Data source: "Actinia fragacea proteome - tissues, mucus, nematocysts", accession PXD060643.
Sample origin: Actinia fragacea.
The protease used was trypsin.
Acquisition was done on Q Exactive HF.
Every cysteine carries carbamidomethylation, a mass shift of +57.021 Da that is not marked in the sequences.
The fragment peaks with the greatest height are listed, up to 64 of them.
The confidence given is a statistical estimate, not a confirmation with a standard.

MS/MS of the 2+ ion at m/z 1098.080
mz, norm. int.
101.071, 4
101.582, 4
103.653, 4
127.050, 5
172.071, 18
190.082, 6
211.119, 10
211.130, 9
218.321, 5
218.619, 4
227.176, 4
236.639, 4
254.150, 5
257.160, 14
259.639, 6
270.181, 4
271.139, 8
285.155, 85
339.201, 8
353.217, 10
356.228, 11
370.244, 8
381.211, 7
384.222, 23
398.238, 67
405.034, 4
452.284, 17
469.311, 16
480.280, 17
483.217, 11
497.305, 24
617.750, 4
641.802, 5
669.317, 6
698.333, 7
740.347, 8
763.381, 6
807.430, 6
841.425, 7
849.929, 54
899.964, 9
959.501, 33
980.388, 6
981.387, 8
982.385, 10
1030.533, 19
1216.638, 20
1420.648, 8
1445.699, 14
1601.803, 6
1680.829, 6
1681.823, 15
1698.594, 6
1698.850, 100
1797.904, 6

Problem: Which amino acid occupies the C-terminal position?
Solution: Lysine, K.

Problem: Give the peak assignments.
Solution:
763.38 y6
959.50 y8 +PV
1030.53 y9 +A
1216.64 y11 +SV
1445.70 y13 +ND
1601.80 y15 +GV
1698.85 y16 +P
849.93 y16(2+)
1797.90 y17 +V
172.07 b2 +GN
285.16 b3 +I
398.24 b4 +L
497.31 b5 +V
1680.83 y16-H2O
1681.82 y16-NH3
381.21 b4-NH3
480.28 b5-NH3
257.16 a3
370.24 a4
469.31 a5
227.18 int. IL
254.15 int. VPG
271.14 int. GVN
353.22 int. VPGV
483.22 int. PGVND

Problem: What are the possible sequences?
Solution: GNILVPGVNDSVAPVTEEEKK (prob. 98%)

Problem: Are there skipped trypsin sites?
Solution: The count is 1, after K20.

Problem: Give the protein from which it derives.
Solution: Cytosolic non-specific dipeptidase-like isoform X1 (LOC116307316, A0A6P8J1E9, Actinia tenebrosa), residues 257 to 277.

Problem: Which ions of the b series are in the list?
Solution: b2, b3, b4 and b5.